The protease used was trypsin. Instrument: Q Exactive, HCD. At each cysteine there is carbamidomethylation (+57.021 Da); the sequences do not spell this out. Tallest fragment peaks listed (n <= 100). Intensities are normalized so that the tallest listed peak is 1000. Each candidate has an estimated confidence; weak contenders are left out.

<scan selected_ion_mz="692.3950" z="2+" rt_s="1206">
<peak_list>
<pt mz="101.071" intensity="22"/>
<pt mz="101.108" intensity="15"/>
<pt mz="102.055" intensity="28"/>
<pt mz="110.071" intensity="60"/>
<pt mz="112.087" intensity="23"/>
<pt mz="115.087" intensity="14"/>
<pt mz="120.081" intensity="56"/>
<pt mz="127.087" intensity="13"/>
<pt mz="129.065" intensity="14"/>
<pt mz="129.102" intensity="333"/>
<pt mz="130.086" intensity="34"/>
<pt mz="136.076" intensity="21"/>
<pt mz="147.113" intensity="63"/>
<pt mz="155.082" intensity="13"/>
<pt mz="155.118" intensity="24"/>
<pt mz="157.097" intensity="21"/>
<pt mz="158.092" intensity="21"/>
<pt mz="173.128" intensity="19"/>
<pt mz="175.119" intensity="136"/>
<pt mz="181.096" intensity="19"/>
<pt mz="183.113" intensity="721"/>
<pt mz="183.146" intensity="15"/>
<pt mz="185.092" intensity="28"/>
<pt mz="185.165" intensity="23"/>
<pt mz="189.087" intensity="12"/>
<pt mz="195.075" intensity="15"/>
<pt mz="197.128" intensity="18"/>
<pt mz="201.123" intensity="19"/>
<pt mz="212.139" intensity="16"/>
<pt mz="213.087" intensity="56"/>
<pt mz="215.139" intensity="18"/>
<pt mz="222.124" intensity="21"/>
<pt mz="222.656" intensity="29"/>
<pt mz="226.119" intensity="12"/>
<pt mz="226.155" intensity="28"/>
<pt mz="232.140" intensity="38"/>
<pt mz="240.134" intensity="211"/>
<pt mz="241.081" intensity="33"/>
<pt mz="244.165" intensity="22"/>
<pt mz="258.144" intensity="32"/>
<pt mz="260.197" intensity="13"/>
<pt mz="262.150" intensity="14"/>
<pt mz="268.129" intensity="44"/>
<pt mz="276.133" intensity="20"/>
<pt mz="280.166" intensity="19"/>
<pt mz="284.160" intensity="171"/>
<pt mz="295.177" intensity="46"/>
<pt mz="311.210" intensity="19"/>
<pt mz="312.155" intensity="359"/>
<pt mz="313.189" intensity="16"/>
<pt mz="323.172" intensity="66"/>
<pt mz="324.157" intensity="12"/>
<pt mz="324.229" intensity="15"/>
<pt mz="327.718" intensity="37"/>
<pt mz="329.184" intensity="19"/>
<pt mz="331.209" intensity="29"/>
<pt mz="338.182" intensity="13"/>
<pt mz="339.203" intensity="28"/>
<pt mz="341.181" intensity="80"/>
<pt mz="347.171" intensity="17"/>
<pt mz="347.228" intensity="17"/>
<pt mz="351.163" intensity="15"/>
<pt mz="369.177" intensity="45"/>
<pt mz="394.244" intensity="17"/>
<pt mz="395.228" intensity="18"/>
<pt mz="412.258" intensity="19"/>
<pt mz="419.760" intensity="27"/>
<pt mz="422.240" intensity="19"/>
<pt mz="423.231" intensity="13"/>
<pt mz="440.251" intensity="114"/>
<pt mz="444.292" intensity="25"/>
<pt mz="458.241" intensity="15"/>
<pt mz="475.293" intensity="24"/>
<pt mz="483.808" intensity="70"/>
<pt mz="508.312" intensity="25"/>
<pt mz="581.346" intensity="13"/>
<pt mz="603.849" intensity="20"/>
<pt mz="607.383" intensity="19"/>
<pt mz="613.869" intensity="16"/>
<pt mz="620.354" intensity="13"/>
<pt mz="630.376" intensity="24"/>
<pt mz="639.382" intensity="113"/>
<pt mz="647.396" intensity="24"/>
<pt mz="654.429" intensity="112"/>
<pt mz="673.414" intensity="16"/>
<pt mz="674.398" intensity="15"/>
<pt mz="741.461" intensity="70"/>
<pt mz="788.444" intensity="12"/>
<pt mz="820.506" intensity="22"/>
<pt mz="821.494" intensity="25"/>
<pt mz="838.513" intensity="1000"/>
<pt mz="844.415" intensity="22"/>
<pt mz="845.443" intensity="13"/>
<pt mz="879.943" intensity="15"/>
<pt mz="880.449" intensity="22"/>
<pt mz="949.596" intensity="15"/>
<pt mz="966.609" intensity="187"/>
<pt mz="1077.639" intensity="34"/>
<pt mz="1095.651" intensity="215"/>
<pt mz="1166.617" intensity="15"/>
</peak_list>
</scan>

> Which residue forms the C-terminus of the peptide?
Arginine (R).

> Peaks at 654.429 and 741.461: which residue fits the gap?
Spacing 87.032 -> serine (S), residue mass 87.032.

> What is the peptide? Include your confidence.
(+42.01)-VM(+15.99)EKPSPLLVGR
Confidence: high, 90%

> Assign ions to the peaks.
imm K at 101.108 | imm E at 102.055 | imm R-NH3 at 112.087 | y1-NH3 at 158.092 | y1 at 175.119 | y2 at 232.140 | int KPS-H2O at 295.177 | int KPS at 313.189 | int PLL at 324.229 | y6^2+ at 327.718 | y3 at 331.209 | int PSPL at 395.228 | y8^2+ at 419.760 | y4 at 444.292 | y9-NH3^2+ at 475.293 | y9^2+ at 483.808 | int PSPLL at 508.312 | int PSPLLV at 607.383 | y6 at 654.429 | y7 at 741.461 | y8-H2O at 820.506 | y8-NH3 at 821.494 | y8 at 838.513 | y9 at 966.609 | y10-H2O at 1077.639 | y10 at 1095.651

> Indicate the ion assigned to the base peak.
m/z 838.513 represents y8, namely the last 8 residues (PSPLLVGR), charge 1+.

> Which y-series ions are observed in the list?
y1, y2, y3, y4, y6, y7, y8, y9 and y10.

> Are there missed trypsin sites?
It has none.